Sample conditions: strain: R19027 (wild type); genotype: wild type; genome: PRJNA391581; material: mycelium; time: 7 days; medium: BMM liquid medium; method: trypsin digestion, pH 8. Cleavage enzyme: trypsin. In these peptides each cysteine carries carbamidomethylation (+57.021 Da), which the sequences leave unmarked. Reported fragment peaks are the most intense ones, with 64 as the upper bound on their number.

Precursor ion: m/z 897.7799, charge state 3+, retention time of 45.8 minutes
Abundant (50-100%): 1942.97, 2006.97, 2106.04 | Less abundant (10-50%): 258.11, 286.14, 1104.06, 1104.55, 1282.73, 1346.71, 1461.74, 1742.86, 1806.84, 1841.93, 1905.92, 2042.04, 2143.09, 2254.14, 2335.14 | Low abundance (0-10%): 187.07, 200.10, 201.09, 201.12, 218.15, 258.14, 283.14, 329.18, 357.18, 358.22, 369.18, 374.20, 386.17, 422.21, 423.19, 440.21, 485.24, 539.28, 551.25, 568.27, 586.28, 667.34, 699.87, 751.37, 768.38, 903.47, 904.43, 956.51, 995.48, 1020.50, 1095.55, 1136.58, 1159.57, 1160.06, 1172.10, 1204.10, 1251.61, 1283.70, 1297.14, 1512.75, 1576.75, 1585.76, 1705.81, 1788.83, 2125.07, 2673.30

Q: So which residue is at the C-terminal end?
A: K (lysine).

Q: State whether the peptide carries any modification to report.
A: Yes: oxidation on M24.

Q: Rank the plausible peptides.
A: VGEAQTVTVTEDDGIRPTASLEGM[Oxidation]AK
Estimated confidence: 0.99

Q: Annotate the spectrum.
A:
ion	m/z
y2	218.15
y4	422.21
y5	551.25
y7	751.37
y10	1020.50
y13	1346.71
y14	1461.74
y15	1576.75
y16	1705.81
y17	1806.84
y18	1905.92
y19	2006.97
y20	2106.04
y21^2	1104.06
y22	2335.14
b3	286.14
b4	357.18
b5	485.24
b6	586.28
y2-NH3	201.12
y10-CH4SO	956.51
y11-NH3	1159.57
y17-CH4SO	1742.86
y17-H2O	1788.83
y18-CH4SO	1841.93
y19-CH4SO	1942.97
y19-NH3^2	995.48
y20-CH4SO	2042.04
y21-CH4SO	2143.09
y21-NH3^2	1095.55
b6-H2O	568.27
b7-H2O	667.34
b8-H2O	768.38
a3	258.14
a4	329.18
GE internal	187.07
AQ internal	200.10
EA internal	201.09
GEA internal	258.11
GEAQ internal	386.17

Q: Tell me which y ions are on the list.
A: y2, y4, y5, y7, y10, y13, y14, y15, y16, y17, y18, y19, y20, y21 and y22.

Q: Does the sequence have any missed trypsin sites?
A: Zero missed sites.